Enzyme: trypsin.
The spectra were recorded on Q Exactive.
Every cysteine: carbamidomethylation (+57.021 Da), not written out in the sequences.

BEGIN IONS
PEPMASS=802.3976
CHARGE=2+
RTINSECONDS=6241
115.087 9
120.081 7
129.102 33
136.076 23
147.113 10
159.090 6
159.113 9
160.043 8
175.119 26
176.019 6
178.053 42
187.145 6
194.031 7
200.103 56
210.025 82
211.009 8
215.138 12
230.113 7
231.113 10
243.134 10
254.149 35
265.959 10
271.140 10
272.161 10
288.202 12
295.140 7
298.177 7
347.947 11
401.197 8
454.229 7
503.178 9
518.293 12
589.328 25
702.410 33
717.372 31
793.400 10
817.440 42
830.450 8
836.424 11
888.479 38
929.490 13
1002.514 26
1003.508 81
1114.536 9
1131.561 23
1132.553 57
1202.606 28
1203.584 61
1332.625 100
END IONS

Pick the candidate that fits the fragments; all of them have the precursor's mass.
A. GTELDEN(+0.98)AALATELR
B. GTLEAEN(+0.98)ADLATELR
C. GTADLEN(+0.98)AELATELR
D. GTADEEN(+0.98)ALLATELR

Answer: B
Ion types: b and y; matched: 7 for A, 13 for B, 6 for C and 6 for D.

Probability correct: 0.99
Fragment ions:
1332.625  y12
1003.508  y9
1203.584  y11
1132.553  y10
817.440  y7
888.479  y8
254.149  b3-H2O
702.410  y6
175.119  y1
589.328  y5
215.138  int TL
288.202  y2
518.293  y4
243.134  int LE
272.161  b3
1114.536  y10-H2O
401.197  b4
454.229  b5-H2O
187.145  int TL-CO